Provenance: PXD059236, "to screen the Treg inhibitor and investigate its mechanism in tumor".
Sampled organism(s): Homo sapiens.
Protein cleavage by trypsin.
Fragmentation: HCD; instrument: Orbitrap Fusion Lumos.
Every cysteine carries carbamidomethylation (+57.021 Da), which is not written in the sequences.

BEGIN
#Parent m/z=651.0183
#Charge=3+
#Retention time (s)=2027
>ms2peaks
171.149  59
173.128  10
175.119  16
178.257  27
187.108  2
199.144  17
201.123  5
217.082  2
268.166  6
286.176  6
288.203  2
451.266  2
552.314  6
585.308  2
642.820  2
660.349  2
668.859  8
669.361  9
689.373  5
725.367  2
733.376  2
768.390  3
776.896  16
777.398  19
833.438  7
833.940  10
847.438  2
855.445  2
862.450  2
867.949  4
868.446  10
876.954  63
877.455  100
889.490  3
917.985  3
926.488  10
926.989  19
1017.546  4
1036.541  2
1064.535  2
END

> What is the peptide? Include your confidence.
VVSLSEYRQSLHTYLR, 99%

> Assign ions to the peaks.
a2 171.15; int. SL-CO 173.13; y1 175.12; int. VS 187.11; b2 199.14; int. SL 201.12; int. SE 217.08; b3-H2O 268.17; b3 286.18; y2 288.20; y3 451.27; y4 552.31; y10-NH3++ 660.35; y10++ 668.86; y10++ isotope 669.36; y5 689.37; y11++ 733.38; y12-NH3++ 768.39; y12++ 776.90; y12++ isotope 777.40; y13++ 833.44; y13++ isotope 833.94; y14-H2O++ 867.95; y14-NH3++ 868.45; y14++ 876.95; y14++ isotope 877.46; y7 889.49; y15++ 926.49; y15++ isotope 926.99; y8 1017.55

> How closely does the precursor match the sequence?
Theory gives m/z 651.0180; the error is then +0.4 ppm.

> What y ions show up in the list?
y1, y2, y3, y4, y5, y7, y8, y10, y11, y12, y13, y14 and y15.

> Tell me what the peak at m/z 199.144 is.
The identity of the m/z 199.144 peak is b2: the first 2 residues (VV), charge 1+.

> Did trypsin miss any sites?
The peptide has 1, after R8.